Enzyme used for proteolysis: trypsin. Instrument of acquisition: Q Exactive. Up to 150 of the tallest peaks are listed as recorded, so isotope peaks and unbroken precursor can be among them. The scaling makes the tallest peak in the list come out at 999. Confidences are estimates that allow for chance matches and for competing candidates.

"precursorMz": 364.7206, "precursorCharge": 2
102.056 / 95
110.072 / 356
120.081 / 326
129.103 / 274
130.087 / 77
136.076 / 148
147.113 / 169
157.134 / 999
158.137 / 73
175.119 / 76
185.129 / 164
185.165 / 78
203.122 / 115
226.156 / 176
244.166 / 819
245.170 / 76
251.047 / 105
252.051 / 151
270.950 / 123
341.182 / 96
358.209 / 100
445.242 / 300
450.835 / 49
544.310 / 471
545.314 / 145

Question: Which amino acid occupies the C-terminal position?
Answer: Lysine (K).

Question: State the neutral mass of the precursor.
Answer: Taking the proton mass 1.00728 off the m/z and then multiplying by 2 gives 727.427 Da.

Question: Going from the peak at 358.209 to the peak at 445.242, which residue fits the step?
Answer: The peaks are 87.033 apart, matching serine (S) with residue mass 87.032.

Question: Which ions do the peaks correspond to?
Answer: 147.113 y1 +K | 244.166 y2 +P | 358.209 y3 +N | 445.242 y4 +S | 544.310 y5 +V | 185.129 b2 +AL | 129.103 y1-H2O | 130.087 y1-NH3 | 226.156 y2-H2O | 341.182 y3-NH3 | 157.134 a2 | 158.137 a2 isotope | 245.170 y2 isotope | 545.314 y5 isotope

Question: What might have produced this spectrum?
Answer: ALVSNPK
Match probability: 0.99